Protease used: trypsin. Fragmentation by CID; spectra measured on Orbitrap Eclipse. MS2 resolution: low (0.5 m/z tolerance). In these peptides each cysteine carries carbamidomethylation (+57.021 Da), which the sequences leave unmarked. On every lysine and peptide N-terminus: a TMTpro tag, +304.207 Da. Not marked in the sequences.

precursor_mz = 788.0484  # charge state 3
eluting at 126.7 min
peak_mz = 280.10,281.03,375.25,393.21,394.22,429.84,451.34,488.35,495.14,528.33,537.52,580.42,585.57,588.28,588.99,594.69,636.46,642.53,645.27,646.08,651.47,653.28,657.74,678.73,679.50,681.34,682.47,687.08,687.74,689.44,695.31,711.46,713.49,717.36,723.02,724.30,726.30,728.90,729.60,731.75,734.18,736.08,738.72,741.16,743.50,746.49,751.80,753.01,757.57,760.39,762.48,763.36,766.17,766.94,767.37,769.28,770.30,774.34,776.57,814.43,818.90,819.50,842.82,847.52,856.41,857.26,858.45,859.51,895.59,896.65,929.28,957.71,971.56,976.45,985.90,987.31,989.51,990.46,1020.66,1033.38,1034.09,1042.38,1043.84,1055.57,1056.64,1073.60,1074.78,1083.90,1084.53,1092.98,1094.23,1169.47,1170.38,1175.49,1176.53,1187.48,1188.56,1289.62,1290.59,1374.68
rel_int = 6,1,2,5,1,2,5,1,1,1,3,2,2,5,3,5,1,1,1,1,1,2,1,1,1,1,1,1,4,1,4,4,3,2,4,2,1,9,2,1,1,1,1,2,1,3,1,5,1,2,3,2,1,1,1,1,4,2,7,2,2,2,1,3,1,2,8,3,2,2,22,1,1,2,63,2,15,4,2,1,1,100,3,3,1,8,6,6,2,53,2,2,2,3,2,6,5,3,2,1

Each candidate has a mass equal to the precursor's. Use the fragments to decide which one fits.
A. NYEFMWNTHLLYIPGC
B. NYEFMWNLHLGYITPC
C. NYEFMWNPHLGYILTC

C fits best.

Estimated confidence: 0.99
Assigned peaks: b14++ = 1042.38 | b13++ = 985.90 | b15++ = 1092.98 | b12++ = 929.28 | b5 = 989.51 | b4 = 858.45 | y9 = 1073.60 | y10 = 1187.48 | y9 iso1 = 1074.78 | y2 = 280.10 | y12++ = 753.01 | y10 iso1 = 1188.56 | y3 = 393.21 | b5 iso1 = 990.46 | b3 = 711.46 | b6 = 1175.49 | b9++ = 762.48 | b4 iso1 = 859.51 | y9++ = 537.52 | b7 = 1289.62 | y9-H2O = 1055.57 | b11++ = 847.52 | b10++ = 818.90 | y3-H2O = 375.25 | b6 iso1 = 1176.53 | b7 iso1 = 1290.59 | y9-H2O iso1 = 1056.64 | y3 iso1 = 394.22